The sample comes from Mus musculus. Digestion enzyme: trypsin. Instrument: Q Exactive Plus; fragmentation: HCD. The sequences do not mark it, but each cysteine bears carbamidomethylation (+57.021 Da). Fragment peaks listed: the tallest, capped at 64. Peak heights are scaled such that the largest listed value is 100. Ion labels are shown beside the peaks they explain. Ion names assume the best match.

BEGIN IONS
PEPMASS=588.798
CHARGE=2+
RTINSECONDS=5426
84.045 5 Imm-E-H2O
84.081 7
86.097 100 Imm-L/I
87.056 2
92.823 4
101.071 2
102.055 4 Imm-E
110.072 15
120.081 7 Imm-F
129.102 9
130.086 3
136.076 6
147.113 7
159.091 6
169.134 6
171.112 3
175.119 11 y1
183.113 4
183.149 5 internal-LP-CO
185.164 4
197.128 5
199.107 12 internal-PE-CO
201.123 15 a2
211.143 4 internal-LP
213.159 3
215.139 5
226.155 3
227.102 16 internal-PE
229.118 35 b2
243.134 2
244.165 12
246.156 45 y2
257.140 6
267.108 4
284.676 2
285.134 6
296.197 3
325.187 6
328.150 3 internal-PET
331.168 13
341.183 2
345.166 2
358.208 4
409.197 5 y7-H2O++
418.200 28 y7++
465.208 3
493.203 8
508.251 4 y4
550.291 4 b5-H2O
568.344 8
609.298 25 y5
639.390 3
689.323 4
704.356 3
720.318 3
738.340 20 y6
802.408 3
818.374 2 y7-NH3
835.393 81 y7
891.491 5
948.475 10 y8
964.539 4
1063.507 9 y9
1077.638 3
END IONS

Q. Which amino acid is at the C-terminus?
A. Arginine [R].

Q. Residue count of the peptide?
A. The peptide has 10 residues.

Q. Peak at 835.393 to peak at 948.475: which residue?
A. Spacing 113.082 -> leucine or isoleucine (L/I), residue mass 113.084.

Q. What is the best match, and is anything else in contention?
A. IDLPETFDAR, near certain

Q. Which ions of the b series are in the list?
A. b2.

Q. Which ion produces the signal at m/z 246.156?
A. Identity of m/z 246.156: y2 - the last 2 residues (AR), charge 1+.

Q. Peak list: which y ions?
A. y1, y2, y4, y5, y6, y7, y8 and y9.

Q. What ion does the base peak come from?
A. Ion: Imm-L/I. m/z: 86.097. Corresponds to the immonium ion of leucine or isoleucine.